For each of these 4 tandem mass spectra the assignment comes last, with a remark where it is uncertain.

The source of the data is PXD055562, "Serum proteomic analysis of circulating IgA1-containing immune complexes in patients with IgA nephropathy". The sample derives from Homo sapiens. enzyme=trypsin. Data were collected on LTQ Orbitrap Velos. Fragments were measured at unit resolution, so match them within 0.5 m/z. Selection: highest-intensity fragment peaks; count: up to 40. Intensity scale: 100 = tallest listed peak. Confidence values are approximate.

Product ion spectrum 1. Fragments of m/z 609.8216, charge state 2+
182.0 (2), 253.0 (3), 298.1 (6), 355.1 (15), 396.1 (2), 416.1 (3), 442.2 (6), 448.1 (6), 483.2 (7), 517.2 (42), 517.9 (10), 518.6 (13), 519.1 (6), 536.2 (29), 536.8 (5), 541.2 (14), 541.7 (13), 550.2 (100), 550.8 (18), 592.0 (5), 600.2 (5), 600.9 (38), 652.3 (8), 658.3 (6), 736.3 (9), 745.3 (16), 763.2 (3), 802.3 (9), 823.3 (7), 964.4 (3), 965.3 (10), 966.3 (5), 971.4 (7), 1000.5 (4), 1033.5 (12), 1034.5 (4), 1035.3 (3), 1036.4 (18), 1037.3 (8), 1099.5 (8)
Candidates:
1. [-17.0265]-QAAKPQPWGPR, probability 35%
Annotation:
- y8²⁺, 483.2
- y9²⁺, 518.6
- precursor-H2O²⁺, 600.9
- y8, 965.3
- y8 M+1, 966.3
- y9, 1036.4
- y9 M+1, 1037.3

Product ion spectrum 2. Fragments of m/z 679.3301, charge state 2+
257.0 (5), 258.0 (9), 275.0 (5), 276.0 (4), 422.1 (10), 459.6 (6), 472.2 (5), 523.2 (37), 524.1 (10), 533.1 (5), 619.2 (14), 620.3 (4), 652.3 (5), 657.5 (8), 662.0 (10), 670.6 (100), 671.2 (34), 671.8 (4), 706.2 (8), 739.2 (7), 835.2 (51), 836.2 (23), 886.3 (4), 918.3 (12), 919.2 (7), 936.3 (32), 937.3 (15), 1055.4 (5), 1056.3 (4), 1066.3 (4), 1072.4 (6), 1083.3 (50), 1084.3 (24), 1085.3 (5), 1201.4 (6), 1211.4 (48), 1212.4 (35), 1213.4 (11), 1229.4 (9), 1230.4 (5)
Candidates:
1. GHGTLGESPMPFK, probability 85%
PTMs: none; Calculated mass: 1356.6496 Da; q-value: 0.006
Annotation:
- b6, 523.2
- b6 M+1, 524.1
- y5, 619.2
- y5 M+1, 620.3
- b7, 652.3
- precursor-H2O²⁺, 670.6
- precursor-NH3²⁺, 671.2
- y6, 706.2
- b8, 739.2
- y7, 835.2
- b12, 1211.4
- b12 M+1, 1212.4

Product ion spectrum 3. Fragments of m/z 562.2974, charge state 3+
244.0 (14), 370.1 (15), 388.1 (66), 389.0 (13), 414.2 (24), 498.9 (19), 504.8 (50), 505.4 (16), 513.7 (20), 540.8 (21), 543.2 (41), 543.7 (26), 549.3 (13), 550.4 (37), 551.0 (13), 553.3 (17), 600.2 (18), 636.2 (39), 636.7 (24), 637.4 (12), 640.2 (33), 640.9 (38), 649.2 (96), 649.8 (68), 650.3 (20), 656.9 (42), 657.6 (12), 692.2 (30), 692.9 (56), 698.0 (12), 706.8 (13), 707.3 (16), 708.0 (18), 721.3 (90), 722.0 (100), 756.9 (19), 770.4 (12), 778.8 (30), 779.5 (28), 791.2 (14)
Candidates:
1. SNVSRYAEFKNITR, probability 90%
PTMs: none; Calculated mass: 1683.8693 Da; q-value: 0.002
Annotation:
- b13³⁺, 504.8
- b11²⁺, 649.2
- y10²⁺, 649.8
- y11²⁺, 692.9
- y6 or b7, 778.8

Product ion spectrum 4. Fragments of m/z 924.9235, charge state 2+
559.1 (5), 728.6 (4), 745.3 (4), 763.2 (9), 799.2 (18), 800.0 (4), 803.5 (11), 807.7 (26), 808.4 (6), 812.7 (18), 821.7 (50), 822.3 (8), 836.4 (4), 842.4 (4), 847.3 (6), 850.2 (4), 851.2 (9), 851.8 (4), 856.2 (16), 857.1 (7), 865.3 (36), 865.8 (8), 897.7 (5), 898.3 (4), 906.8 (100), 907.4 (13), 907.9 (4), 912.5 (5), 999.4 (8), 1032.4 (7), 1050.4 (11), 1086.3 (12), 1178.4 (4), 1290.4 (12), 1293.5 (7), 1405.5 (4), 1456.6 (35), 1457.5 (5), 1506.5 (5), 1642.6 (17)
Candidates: unidentified